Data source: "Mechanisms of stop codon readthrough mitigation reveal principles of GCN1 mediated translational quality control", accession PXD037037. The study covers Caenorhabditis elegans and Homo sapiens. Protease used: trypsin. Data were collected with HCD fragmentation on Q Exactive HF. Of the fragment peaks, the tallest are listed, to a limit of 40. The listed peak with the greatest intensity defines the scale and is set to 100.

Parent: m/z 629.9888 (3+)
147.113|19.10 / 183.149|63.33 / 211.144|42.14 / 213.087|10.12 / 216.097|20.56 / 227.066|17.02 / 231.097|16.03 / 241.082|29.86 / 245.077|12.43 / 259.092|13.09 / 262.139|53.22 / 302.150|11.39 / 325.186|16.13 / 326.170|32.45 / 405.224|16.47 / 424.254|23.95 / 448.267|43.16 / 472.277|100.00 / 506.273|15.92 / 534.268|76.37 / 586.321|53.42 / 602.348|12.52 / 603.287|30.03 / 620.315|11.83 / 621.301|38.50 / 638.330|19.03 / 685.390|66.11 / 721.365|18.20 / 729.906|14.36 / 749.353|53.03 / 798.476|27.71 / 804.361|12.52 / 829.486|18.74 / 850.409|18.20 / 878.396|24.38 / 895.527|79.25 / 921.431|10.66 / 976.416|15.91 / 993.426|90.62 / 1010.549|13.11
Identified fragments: 147.113 (y1 +K), 262.139 (y2 +D), 472.277 (y4 +PI), 586.321 (y5 +N), 685.390 (y6 +V), 798.476 (y7 +L), 895.527 (y8 +P), 448.267 (y8(2+)), 1010.549 (y9 +D), 405.224 (b3 +RFT), 534.268 (b4 +E), 621.301 (b5 +S), 749.353 (b6 +Q), 878.396 (b7 +E), 993.426 (b8 +D), 603.287 (b5-18), 302.150 (b5-18(2+)), 506.273 (a4), 721.365 (a6), 850.409 (a7), 183.149 (internal PL-28), 211.144 (internal PL), 213.087 (internal DP), 216.097 (internal SQ), 227.066 (internal ED-18), 231.097 (internal TE), 245.077 (internal ED), 325.186 (internal NPI), 326.170 (internal DPL), 424.254 (internal PLVN)
Ranked matches:
- RFTESQEDPLVNPIDK (confidence 99%)
Mods: none
Elemental formula: C82H130N22O29
Precursor mass error: +3.8 ppm
Intensity explained: 87%
Backbone bonds with an ion: 12 of 15
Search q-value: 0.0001
From protein: G protein gamma domain-containing protein (gpc-2, G5ECT6)
Taxon: Caenorhabditis elegans
Measured neutral mass: 1886.945 Da